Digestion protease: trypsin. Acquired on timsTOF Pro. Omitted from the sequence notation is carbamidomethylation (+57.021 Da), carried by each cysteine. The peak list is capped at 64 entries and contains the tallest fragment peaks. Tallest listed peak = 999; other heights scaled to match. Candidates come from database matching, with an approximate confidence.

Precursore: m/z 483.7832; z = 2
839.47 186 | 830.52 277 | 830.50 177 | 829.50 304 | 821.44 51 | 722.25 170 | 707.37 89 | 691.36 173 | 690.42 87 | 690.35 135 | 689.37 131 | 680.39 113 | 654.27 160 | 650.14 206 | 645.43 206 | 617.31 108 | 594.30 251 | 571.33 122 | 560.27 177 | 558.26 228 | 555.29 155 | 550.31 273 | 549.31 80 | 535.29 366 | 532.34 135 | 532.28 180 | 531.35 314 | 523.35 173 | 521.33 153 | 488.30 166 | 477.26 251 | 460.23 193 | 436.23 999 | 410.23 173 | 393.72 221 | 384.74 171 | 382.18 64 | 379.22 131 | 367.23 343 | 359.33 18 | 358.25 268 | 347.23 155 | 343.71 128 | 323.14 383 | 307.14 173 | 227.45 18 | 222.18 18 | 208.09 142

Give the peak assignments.
323.14: b3
347.23: y3
436.23: b4
531.35: y5
532.28: b5-NH3
549.31: b5
689.37: b7-H2O
690.35: b7-NH3
707.37: b7
829.50: y8

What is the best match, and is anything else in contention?
HNAILASIK (confidence 98%)

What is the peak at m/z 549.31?
Assignment for m/z 549.31: b5, i.e. the first 5 residues (HNAIL), charge 1+.

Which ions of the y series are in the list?
y3, y5 and y8.

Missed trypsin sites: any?
It has none.

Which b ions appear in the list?
b3, b4, b5 and b7.